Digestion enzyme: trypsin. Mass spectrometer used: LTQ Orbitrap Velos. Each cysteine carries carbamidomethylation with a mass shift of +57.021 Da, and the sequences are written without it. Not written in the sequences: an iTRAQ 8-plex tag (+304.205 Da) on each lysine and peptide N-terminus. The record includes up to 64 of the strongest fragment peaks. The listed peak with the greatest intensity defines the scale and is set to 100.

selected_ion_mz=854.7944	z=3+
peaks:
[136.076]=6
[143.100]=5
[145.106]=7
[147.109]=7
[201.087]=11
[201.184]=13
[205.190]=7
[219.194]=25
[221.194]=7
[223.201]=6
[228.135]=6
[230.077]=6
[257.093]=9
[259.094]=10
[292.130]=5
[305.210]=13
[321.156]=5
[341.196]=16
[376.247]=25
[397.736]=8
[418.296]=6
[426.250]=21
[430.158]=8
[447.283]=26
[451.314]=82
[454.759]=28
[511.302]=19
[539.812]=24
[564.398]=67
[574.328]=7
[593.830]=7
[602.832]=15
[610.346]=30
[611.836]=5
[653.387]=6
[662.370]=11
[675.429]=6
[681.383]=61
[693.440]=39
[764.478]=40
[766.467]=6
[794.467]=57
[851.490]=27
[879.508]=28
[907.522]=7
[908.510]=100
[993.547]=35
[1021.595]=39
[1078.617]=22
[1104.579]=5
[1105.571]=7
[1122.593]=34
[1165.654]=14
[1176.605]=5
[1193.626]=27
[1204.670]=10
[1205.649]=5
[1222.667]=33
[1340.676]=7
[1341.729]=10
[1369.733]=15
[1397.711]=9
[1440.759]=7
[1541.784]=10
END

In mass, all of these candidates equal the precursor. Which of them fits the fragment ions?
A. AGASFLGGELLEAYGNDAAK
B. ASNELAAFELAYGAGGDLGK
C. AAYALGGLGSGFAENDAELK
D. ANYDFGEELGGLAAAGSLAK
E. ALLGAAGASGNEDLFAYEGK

Select C (AAYALGGLGSGFAENDAELK).

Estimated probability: 99%
Ion assignments:
136.076: imm. Y
201.087: internal-AE
228.135: internal-LGG
230.077: internal-ND
292.130: internal-SGF
305.210: cleaved tag
376.247: b(1)
430.158: internal-AEND
447.283: b(2)
451.314: y(1)
564.398: y(2)
610.346: b(3)
653.387: a(4)
675.429: y(3)-H2O
681.383: b(4)
693.440: y(3)
764.478: y(4)
766.467: a(5)
794.467: b(5)
851.490: b(6)
879.508: y(5)
908.510: b(7)
993.547: y(6)
1021.595: b(8)
1078.617: b(9)
1104.579: y(7)-H2O
1105.571: y(7)-NH3
1122.593: y(7)
1165.654: b(10)
1176.605: y(8)-NH3
1193.626: y(8)
1204.670: b(11)-H2O
1222.667: b(11)
1340.676: y(9)
1369.733: b(12)
1397.711: y(10)
1440.759: b(13)
1541.784: y(12)